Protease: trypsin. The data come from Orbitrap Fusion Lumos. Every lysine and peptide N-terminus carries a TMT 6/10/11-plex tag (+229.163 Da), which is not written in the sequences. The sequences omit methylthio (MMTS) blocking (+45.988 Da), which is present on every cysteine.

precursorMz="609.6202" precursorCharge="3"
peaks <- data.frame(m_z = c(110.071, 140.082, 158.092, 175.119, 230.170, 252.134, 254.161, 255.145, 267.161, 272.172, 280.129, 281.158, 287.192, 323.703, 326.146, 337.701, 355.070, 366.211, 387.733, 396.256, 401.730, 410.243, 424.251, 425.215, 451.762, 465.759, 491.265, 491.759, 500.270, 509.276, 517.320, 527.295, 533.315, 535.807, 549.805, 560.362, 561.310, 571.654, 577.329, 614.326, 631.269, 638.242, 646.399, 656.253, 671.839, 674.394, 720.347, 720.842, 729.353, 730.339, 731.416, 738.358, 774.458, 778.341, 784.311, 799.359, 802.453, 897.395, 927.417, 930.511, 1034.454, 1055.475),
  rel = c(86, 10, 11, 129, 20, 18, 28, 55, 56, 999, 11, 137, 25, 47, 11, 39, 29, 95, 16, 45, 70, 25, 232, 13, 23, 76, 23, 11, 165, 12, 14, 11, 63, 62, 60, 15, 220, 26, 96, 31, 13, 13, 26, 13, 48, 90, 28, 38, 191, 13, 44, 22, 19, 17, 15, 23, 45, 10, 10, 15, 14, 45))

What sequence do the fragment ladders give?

The precursor, m/z 609.6202 with charge state 3+, has neutral mass 1825.839 Da.

Start at 19.018 (water plus a proton) and follow the y series from the C-terminus:
y1 175.119: +156.101 = R
y2 272.172: +97.053 = P
y? 631.269: +359.097 = a stretch of undetermined residues
y? 730.339: +99.070 = V
From the last y ion to the whole peptide (MH+): 1096.51 = a stretch of undetermined residues

The b series goes from the N-terminus, and its starting value is a proton (1.007):
b1 287.192: +286.185 = G with the terminal +229.16
b2 424.251: +137.059 = H
b3 561.310: +137.059 = H
b4 674.394: +113.084 = L/I
b5 731.416: +57.022 = G
b6 802.453: +71.037 = A
b7 930.511: +128.058 = Q

The complement of y 730.339 lies 167.00 from b 930.511: S(+79.97)

Sequence with mass gaps: GHHLGAQS(ph)V<gap 359.097>PR. L is written for L/I.

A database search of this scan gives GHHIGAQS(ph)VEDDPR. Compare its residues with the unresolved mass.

EDD accounts for the 359.097 gap (calc. 359.096).
Total: 1825.831 Da calculated, 1825.839 Da from the precursor.

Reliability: 0.99
Fragment annotation: 110.071: imm H; 158.092: y1-NH3; 175.119: y1; 230.170: tag ion; 254.161: y2-H2O; 255.145: y2-NH3; 272.172: y2; 281.158: b3++; 287.192: b1; 337.701: b4++; 366.211: b5++; 396.256: a2; 401.730: b6++; 424.251: b2; 465.759: b7++; 500.270: b8-H3PO4++; 533.315: a3; 549.805: b9-H3PO4++; 561.310: b3; 614.326: b10-H3PO4++; 631.269: y5; 646.399: a4; 671.839: b11-H3PO4++; 674.394: b4; 729.353: b12-H3PO4++; 730.339: y6; 731.416: b5; 774.458: a6; 778.341: b12++; 799.359: y7-H3PO4; 802.453: b6; 927.417: y8-H3PO4; 930.511: b7; 1055.475: y10-H3PO4